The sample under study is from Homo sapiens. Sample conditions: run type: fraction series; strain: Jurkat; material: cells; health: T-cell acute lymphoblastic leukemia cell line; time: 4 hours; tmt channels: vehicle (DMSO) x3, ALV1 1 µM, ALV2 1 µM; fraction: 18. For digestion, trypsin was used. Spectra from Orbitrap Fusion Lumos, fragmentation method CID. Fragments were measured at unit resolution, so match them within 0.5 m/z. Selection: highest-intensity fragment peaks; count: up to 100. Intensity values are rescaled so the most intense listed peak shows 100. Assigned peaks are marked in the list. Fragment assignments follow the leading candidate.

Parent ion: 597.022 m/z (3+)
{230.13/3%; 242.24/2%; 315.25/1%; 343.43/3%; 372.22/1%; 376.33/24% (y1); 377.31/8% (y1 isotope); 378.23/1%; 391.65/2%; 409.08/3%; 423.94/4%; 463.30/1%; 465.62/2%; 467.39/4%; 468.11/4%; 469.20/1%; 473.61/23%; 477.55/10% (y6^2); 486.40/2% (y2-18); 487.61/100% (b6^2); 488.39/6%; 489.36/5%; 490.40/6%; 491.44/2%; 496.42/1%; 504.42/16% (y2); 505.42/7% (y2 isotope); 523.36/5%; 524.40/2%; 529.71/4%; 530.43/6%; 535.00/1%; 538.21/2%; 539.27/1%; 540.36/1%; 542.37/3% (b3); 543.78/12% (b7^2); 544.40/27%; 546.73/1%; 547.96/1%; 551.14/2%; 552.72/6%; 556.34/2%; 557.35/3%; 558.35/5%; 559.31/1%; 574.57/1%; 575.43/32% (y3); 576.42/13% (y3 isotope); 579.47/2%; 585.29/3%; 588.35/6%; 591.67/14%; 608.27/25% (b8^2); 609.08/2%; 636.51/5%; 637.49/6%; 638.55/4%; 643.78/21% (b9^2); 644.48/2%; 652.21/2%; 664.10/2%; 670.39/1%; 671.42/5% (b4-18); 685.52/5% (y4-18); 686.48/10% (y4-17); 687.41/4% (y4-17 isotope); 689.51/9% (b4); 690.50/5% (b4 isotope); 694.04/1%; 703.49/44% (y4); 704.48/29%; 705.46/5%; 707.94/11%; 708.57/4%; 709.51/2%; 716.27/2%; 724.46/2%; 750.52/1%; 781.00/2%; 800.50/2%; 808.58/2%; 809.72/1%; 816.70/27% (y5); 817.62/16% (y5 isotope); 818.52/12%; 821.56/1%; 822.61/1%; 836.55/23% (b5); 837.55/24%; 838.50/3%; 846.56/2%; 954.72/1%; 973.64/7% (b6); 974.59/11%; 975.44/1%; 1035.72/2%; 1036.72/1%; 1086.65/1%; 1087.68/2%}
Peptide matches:
* (tmt)-LQAFFHIQAQK(tmt), 0.99
PTMs: a TMT 6/10/11-plex tag on the N-terminus and a TMT 6/10/11-plex tag on K11 | Chemical formula: C79[13C]8H135N19[15N]2O19 | Monoisotopic mass: 1788.0452 Da | Explained intensity: 57% | Bonds covered: 8 of 10 | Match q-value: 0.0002 | Protein: Bromodomain adjacent to zinc finger domain protein 1A (BAZ1A, Q9NRL2) | Position in protein: 1522-1532 | Neutral mass: 1788.044 Da | Residues the ladder does not order: L1-A3